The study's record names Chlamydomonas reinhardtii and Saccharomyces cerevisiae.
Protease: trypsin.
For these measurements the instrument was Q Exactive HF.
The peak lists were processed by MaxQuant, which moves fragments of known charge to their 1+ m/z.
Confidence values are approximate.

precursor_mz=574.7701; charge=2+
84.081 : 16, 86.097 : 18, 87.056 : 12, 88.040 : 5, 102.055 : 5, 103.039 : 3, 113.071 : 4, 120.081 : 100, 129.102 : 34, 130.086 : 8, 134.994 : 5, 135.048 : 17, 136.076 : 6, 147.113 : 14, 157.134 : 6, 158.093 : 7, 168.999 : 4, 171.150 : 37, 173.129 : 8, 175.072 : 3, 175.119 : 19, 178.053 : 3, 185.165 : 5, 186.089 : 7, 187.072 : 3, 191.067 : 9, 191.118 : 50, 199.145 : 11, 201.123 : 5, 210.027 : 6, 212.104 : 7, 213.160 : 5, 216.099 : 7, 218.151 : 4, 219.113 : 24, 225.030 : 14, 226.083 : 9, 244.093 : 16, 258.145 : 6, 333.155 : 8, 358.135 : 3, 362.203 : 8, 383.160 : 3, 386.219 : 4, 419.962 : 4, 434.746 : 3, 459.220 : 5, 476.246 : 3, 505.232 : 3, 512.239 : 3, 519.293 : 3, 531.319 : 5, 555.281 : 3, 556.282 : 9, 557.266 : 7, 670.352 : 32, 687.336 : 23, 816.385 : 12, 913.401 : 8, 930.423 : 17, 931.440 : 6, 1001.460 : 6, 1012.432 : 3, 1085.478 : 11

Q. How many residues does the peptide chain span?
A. It contains 10 residues.

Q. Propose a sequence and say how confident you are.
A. FANENPNSQK (confidence 99%)

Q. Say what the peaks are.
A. K-NH3 immonium 84.081 | N immonium 87.056 | E immonium 102.055 | F immonium 120.081 | y1-H2O 129.102 | y1-NH3 130.086 | y1 147.113 | internal AN-CO 158.093 | internal AN 186.089 | a2 191.118 | internal NP 212.104 | internal SQ 216.099 | b2 219.113 | internal NE-H2O 226.083 | internal NE 244.093 | y2-NH3 258.145 | b3 333.155 | internal NEN 358.135 | y3 362.203 | y4-NH3 459.220 | y4 476.246 | y5-H2O 555.281 | y5-NH3 556.282 | y6 687.336 | y7 816.385 | y8-NH3 913.401 | y8 930.423 | y9 1001.460